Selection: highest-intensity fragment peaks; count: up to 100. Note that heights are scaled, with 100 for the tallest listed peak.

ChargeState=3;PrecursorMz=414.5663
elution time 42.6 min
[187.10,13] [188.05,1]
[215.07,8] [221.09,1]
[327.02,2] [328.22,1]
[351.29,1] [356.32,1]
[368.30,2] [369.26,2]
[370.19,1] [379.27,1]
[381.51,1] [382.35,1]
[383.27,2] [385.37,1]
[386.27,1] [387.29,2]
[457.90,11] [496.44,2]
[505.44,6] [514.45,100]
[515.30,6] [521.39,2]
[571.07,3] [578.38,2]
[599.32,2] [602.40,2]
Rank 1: TLLTTLSEAHR (high, 99%)
Elemental formula: C53H92N16O18
Calculated monoisotopic mass: 1240.6776 Da
Error: -0.4 ppm
Matched intensity: 79%
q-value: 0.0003
Protein match: Uncharacterized protein (TCDM_04545, V5B0R0)
Position in protein: 134-144
Residues whose order the peaks leave open: T4-L6, S7-R11
Fragment ions: 187.10 is a2, 215.07 is b2, 457.90 is y8^2+, 505.44 is y9-18^2+, 514.45 is y9^2+, 571.07 is y10^2+, 599.32 is y5

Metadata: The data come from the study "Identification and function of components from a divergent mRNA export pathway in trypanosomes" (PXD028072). Taxonomy: Trypanosoma cruzi Dm28c. Sample conditions: strain: Dm28c; genotype: wild type. Proteins were digested with trypsin. Instrument of acquisition: LTQ Orbitrap XL ETD. Fragments were measured at unit resolution, so match them within 0.5 m/z.